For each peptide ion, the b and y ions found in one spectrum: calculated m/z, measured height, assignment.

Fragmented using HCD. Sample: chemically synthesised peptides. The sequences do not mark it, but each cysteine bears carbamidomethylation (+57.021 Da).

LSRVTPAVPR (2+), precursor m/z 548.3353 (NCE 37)
[175.119 41] [y1]
[201.123 11] [b2]
[270.169 2] [y5²⁺]
[272.172 41] [y2]
[327.700 5] [b6²⁺]
[357.224 19] [b3]
[363.219 4] [b7²⁺]
[371.240 4] [y3]
[442.277 5] [y4]
[448.277 6] [y8²⁺]
[456.293 3] [b4]
[491.793 10] [y9²⁺]
[539.330 100] [y5]
[557.341 7] [b5]
[640.378 40] [y6]
[725.430 46] [b7]
[739.446 45] [y7]
[824.499 54] [b8]
[921.552 9] [b9]

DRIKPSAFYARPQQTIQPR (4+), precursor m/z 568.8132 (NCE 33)
[175.119 4] [y1]
[257.161 1] [y4²⁺]
[272.135 8] [b2]
[272.172 7] [y2]
[305.687 13] [b5²⁺]
[349.203 6] [b6²⁺]
[384.722 12] [b7²⁺]
[385.219 12] [b3]
[400.230 8] [y3]
[435.743 6] [y7²⁺]
[435.907 1] [b11³⁺]
[453.249 1] [y11³⁺]
[458.256 9] [b8²⁺]
[484.270 29] [y8²⁺]
[502.272 1] [y12³⁺]
[510.944 1] [b13³⁺]
[513.314 37] [y4]
[539.788 2] [b9²⁺]
[553.630 3] [b14³⁺]
[562.320 6] [y9²⁺]
[575.306 1] [b10²⁺]
[587.313 10] [y15³⁺]
[597.839 50] [y10²⁺]
[614.362 8] [y5]
[653.357 5] [b11²⁺]
[679.370 100] [y11²⁺]
[697.399 2] [b6]
[742.421 3] [y6]
[752.905 75] [y12²⁺]
[765.912 2] [b13²⁺]
[768.436 6] [b7]
[788.423 32] [y13²⁺]
[829.942 2] [b14²⁺]
[831.939 25] [y14²⁺]
[880.466 9] [y15²⁺]
[915.505 2] [b8]
[967.532 6] [y8]

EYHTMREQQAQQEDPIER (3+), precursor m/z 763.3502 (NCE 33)
[175.119 13] [y1]
[257.653 2] [y4²⁺]
[293.113 1] [b2]
[304.162 4] [y2]
[315.166 1] [y5²⁺]
[417.246 1] [y3]
[430.172 16] [b3]
[474.206 1] [b7²⁺]
[514.298 100] [y4]
[531.220 3] [b4]
[538.235 4] [b8²⁺]
[602.264 11] [b9²⁺]
[629.325 11] [y5]
[637.783 9] [b10²⁺]
[701.812 7] [b11²⁺]
[758.368 19] [y6]
[765.841 2] [b12²⁺]
[813.895 7] [y13²⁺]
[818.361 1] [b6]
[879.415 19] [y14²⁺]
[886.427 22] [y7]
[887.876 5] [b14²⁺]
[929.939 44] [y15²⁺]
[947.404 2] [b7]
[998.469 17] [y16²⁺]
[1014.485 10] [y8]
[1057.466 3] [b17²⁺]
[1075.463 4] [b8]
[1085.522 9] [y9]
[1203.521 3] [b9]
[1213.581 2] [y10]
[1274.558 3] [b10]
[1402.617 1] [b11]

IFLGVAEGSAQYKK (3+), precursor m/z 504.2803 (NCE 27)
[147.113 22] [y1]
[261.160 40] [b2]
[391.214 7] [y7²⁺]
[438.271 7] [y3]
[491.254 20] [y9²⁺]
[540.788 18] [y10²⁺]
[569.299 63] [y11²⁺]
[625.841 100] [y12²⁺]
[699.375 47] [y13²⁺]
[781.420 18] [y7]
[910.463 15] [y8]
[981.500 22] [y9]

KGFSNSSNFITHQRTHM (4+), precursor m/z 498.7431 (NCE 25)
[150.058 4] [y1]
[186.124 1] [b2]
[267.637 1] [b5²⁺]
[287.117 1] [y2]
[304.149 1] [y7³⁺]
[311.153 10] [b6²⁺]
[333.192 3] [b3]
[341.843 3] [y8³⁺]
[354.669 2] [b7²⁺]
[388.165 1] [y3]
[390.866 11] [y9³⁺]
[405.195 7] [y6²⁺]
[411.691 1] [b8²⁺]
[420.224 7] [b4]
[428.880 7] [y10³⁺]
[455.719 51] [y7²⁺]
[457.891 7] [y11³⁺]
[485.225 9] [b9²⁺]
[486.902 9] [y12³⁺]
[512.261 63] [y8²⁺]
[534.267 19] [b5]
[544.266 2] [y4]
[585.795 70] [y9²⁺]
[614.971 4] [b16³⁺]
[621.299 24] [b6]
[621.957 1] [y16³⁺]
[642.817 100] [y10²⁺]
[672.325 5] [y5]
[686.333 30] [y11²⁺]
[708.331 10] [b7]
[729.849 8] [y12²⁺]
[809.384 2] [y6]
[822.374 14] [b8]
[830.386 1] [y14²⁺]
[910.431 3] [y7]
[969.442 3] [b9]

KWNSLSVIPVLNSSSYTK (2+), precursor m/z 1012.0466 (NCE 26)
[147.113 8] [y1]
[248.160 6] [y2]
[411.224 10] [y3]
[629.341 16] [b5]
[672.320 7] [y6]
[716.373 6] [b6]
[786.363 11] [y7]
[815.441 26] [b7]
[928.525 67] [b8]
[1095.568 100] [y10]
[1124.646 8] [b10]
[1208.652 31] [y11]
[1307.721 11] [y12]
[1394.753 35] [y13]
[1507.837 7] [y14]
[1594.869 9] [y15]